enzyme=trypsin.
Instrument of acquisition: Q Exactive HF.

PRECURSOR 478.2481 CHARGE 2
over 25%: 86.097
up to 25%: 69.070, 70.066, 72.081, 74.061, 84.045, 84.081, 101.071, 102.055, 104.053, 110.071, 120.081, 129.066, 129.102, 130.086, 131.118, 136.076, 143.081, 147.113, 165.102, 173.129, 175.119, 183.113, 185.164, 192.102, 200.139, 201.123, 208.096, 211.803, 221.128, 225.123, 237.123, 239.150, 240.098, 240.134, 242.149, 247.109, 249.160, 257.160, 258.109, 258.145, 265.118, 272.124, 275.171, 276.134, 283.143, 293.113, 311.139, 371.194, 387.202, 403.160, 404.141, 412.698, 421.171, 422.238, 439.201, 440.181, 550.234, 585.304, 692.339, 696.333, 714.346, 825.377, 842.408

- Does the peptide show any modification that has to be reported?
  None to report.

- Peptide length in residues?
  Residues: 7.

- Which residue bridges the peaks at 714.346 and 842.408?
  The gap equals 128.062 and corresponds to glutamine (Q), which has a residue mass of 128.059.

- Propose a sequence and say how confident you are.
  IQEYFQK
Posterior probability: 0.98

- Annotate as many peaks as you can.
  y(1) at 147.113, y(2) at 275.171, y(3) at 422.238, y(4) at 585.304, y(5) at 714.346, y(6) at 842.408, b(2) at 242.149, b(3) at 371.194, y(1)-18 at 129.102, y(1)-17 at 130.086, y(2)-18 at 257.160, y(2)-17 at 258.145, y(5)-18 at 696.333, y(6)-17 at 825.377, y(6)-18^2+ at 412.698, b(2)-17 at 225.123, internal QE-18 at 240.098, internal QE at 258.109, internal EY-28 at 265.118, internal FQ at 276.134, internal YF-28 at 283.143, internal EY at 293.113, internal YF at 311.139, internal QEY-18 at 403.160, internal QEY at 421.171, internal EYF at 440.181, immonium E-18 at 84.045, immonium K-17 at 84.081, immonium L/I at 86.097, immonium Q at 101.071, immonium E at 102.055, immonium F at 120.081, immonium Y at 136.076

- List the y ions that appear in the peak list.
  y1, y2, y3, y4, y5 and y6.